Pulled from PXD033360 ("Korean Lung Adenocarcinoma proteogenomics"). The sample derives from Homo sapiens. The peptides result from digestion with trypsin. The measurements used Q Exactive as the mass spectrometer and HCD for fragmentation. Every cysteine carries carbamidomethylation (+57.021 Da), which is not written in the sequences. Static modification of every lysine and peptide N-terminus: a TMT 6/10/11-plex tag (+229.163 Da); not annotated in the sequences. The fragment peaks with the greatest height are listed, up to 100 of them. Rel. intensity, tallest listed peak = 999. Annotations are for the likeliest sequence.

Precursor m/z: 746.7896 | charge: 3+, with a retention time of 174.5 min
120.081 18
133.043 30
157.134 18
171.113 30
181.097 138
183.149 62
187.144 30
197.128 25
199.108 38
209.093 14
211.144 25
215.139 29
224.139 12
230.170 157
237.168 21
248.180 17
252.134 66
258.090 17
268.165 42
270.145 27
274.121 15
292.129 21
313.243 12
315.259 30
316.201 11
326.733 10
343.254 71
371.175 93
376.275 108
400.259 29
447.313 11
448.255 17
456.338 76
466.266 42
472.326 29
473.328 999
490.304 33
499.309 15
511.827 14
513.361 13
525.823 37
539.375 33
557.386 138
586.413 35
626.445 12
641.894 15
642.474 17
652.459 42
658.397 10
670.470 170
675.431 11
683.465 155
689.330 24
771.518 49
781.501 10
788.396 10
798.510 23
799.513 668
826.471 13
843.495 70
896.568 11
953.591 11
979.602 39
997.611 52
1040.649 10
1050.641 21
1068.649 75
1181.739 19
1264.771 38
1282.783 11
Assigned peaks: 376.275 = y1 +K | 473.328 = y2 +P | 237.168 = y2++ | 586.413 = y3 +I | 683.465 = y4 +P | 843.495 = y5 +C | 343.254 = b1 +I | 456.338 = b2 +L | 557.386 = b3 +T | 670.470 = b4 +L | 799.513 = b5 +E | 896.568 = b6 +P | 997.611 = b7 +T | 1068.649 = b8 +A | 1181.739 = b9 +L | 1282.783 = b10 +T | 826.471 = y5-NH3 | 539.375 = b3-H2O | 652.459 = b4-H2O | 781.501 = b5-H2O | 979.602 = b7-H2O | 1050.641 = b8-H2O | 1264.771 = b10-H2O | 315.259 = a1 | 642.474 = a4 | 771.518 = a5 | 1040.649 = a8 | 171.113 = internal PT-CO | 181.097 = internal PT-H2O | 183.149 = internal PI-CO | 187.144 = internal LT-CO | 197.128 = internal LT-H2O | 199.108 = internal PT | 211.144 = internal PI | 215.139 = internal LT | 252.134 = internal PTA-H2O | 258.090 = internal CP | 270.145 = internal PTA | 274.121 = internal IC | 371.175 = internal ICP | 133.043 = immonium C(cam) | 230.170 = cleaved tag
Possible peptides:
- ILTLEPTALTICPIPK [0.99]
Formula: C98[13C]8H182N20[15N]2O27S; Error: -0.2 ppm; Cleavages seen: 15 of 15; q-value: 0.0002; Source protein: Butyrophilin subfamily 3 member A3 (BTN3A3, O00478); Neutral mass: 2237.347 Da; Order not shown by the fragments: none